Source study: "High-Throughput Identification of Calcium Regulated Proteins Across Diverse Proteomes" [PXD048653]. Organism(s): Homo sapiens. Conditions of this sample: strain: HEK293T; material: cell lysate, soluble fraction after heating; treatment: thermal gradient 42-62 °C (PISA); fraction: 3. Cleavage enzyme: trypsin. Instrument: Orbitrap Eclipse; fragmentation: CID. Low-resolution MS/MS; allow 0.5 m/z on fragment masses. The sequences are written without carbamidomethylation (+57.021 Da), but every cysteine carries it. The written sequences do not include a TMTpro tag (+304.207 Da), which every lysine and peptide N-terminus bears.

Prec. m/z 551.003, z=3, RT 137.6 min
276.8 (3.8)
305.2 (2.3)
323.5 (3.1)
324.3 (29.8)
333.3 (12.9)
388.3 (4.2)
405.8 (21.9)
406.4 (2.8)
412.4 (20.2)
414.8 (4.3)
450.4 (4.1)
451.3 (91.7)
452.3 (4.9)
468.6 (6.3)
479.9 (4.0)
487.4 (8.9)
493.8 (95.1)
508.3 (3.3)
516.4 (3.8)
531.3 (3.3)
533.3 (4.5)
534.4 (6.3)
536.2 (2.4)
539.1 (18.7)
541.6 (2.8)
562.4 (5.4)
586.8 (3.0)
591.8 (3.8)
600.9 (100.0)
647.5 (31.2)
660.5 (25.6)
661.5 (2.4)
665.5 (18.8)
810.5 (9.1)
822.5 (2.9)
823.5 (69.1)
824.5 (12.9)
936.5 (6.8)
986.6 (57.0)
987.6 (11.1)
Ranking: {"LIEYYLTK": "almost certain"}
Mods: only the fixed ones
Theoretical neutral mass: 1649.9889 Da
Matched intensity: 84%
Backbone bonds with an ion: 6 of 7
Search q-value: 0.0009
Protein: Nuclear receptor coactivator 7 (NCOA7, Q8NI08)
Measured neutral mass: 1649.987 Da
Annotated peaks: y1 451.3, y2++ 276.8, y3 665.5, y3++ 333.3, y4++ 414.8, b2 531.3, b3 660.5, b4 823.5, b4++ 412.4, b5 986.6, b5++ 493.8, b7++ 600.9, y2-H2O 534.4, y3-H2O 647.5, y4-H2O 810.5, y4-H2O++ 405.8, y5-H2O++ 487.4, y1 M+1 452.3, b3 M+1 661.5, b4 M+1 824.5, b5 M+1 987.6